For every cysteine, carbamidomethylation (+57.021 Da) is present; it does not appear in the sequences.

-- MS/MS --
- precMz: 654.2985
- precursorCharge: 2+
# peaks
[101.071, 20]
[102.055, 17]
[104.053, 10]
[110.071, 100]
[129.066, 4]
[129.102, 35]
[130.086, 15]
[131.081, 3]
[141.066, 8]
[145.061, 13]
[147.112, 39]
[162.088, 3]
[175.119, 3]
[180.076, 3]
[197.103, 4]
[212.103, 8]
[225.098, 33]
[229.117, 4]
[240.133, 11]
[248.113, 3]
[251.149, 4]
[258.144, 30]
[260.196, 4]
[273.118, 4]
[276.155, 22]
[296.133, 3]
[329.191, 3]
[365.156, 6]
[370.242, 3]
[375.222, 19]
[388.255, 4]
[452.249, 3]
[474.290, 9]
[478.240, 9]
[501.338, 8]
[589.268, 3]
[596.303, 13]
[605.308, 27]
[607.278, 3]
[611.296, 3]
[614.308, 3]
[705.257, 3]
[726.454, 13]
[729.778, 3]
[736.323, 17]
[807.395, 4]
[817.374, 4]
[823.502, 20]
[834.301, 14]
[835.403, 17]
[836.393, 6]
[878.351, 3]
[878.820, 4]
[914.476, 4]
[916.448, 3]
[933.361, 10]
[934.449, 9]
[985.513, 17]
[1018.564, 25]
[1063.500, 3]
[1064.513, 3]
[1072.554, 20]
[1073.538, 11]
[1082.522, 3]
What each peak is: y1 +K (147.112), y2 +E (276.155), y3 +V (375.222), y4 +V (474.290), b2 +HS (225.098), b3 +A (296.133), b6 +S[+79.9663]LE (705.257), b7 +E (834.301), b8 +V (933.361), y1-H2O (129.102), y1-NH3 (130.086), y2-H2O (258.144), y8-H3PO4 (914.476), y9-H3PO4 (985.513), y10-H3PO4 (1072.554), b4-H3PO4 (365.156), b5-H3PO4 (478.240), b6-H3PO4 (607.278), b7-H3PO4 (736.323), b10-H3PO4 (1063.500), a2 (197.103), prec-H3PO4++ (605.308), internal-EV (229.117), immonium E (102.055), immonium H (110.071), b10-H3PO4 iso1 (1064.513)
Match: HSAS[+79.9663]LEEVVEK - 99%
Mods: phosphorylation on S4
Formula: C52H87N14O23P
Theoretical neutral mass: 1306.5806 Da
Matched intensity: 64%
Bonds covered: 7 of 10
Source protein: Transmembrane protein 192 (tmem192, Q5EAL6)
Organism: Xenopus tropicalis
Neutral mass: 1306.582 Da
Order not fixed by the main ion series: H1-S2, S4-E6

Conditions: Biological source: Xenopus tropicalis. Recorded for this sample: material: whole embryo lysate, soluble fraction; genotype: mink1 crispant; treatment: Cas9 with mink1 sgRNA injection; time: stage 12. The spectra were recorded on LTQ Orbitrap Elite.